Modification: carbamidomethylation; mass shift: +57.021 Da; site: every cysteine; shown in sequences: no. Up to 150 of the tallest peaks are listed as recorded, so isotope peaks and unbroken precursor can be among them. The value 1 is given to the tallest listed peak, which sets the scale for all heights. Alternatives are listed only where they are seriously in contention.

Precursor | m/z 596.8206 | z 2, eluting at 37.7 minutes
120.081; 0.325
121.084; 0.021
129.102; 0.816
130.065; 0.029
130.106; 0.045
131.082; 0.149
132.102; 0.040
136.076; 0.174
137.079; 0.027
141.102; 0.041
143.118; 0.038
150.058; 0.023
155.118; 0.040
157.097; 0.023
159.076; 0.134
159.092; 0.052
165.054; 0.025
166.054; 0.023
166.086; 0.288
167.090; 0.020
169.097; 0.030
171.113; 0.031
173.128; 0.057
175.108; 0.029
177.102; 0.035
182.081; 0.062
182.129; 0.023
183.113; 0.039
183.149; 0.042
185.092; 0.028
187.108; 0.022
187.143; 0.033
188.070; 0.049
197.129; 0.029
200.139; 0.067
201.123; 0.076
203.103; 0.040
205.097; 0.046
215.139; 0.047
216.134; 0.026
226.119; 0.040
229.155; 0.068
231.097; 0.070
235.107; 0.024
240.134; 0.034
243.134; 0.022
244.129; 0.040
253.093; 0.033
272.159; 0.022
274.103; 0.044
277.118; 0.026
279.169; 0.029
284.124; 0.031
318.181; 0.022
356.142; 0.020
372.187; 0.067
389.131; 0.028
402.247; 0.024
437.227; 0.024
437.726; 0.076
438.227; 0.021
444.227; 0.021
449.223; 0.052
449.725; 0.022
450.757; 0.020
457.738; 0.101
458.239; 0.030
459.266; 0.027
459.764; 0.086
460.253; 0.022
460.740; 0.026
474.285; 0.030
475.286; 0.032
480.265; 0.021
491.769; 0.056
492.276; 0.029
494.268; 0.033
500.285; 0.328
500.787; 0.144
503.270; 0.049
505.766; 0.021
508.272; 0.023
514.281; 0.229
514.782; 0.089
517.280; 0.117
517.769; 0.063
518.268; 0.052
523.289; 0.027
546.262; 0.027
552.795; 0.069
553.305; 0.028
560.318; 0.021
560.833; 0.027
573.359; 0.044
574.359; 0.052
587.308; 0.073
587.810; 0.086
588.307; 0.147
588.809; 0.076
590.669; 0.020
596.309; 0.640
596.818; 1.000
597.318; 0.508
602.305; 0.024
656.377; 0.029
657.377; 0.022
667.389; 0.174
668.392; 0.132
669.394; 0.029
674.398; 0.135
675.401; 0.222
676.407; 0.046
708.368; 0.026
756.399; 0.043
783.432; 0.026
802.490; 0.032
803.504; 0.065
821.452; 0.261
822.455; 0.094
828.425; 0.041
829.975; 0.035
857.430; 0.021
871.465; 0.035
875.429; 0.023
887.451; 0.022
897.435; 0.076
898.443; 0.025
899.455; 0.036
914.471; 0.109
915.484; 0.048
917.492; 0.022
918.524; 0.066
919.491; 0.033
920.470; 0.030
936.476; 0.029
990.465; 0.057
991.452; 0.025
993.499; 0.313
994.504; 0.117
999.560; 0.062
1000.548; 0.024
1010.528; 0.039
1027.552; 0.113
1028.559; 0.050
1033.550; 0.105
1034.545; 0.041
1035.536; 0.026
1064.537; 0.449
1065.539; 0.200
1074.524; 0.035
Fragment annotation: y1+ +F (166.086) | y2+ +I (279.169) | y6+ (708.368) | y7+ +L (821.452) | y8+ +D (936.476) | y9+ +G (993.499) | y10+ +A (1064.537) | b2+ +KA (200.139) | b4+ +GD (372.187) | b7+ +LRD (756.399) | b9+ +TG (914.471) | b9++ (457.738) | b10+ +I (1027.552) | b10++ (514.281) | y3-H2O+ (318.181) | b2-H2O+ (182.129) | b2-NH3+ (183.113) | b3-NH3+ (240.134) | b9-NH3+ (897.435) | b9-NH3++ (449.223) | b10-NH3+ (1010.528) | b10-NH3++ (505.766) | a10+ (999.560) | p-H2O++ (587.810) | p-NH3++ (588.307) | p++ (596.818) | internal-TGI (272.159) | internal-DTG (274.103) | imm F (120.081) | imm F iso1 (121.084) | y1+ iso1 (167.090) | b9-NH3++ iso1 (449.725) | b9++ iso1 (458.239) | b10++ iso1 (514.782) | p-NH3++ iso1 (588.809) | p++ iso1 (597.318) | y7+ iso1 (822.455) | b9-NH3+ iso1 (898.443) | y9+ iso1 (994.504) | b10+ iso1 (1028.559) | y10+ iso1 (1065.539)
First choice: KAGDLRDTGIF (confidence 99%)
Modified residues: none; Chemical formula: C52H85N15O17; Theoretical neutral mass: 1191.6248 Da; Precursor error: +1.6 ppm; Bond coverage: 8 of 10; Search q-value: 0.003; Protein: X-ray repair cross-complementing protein 6 (XRCC6, P12956); Location: 189-199; Measured neutral mass: 1191.627 Da; Cleavage: one end was not made by the enzyme; Residues the ladder does not order: R6-D7, T8-G9

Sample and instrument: Derived from Homo sapiens. The sample: strain: HEK 293T; extract: chymotrypsin digest. Protease for the digest: chymotrypsin. Instrument = Q Exactive; fragmentation = HCD.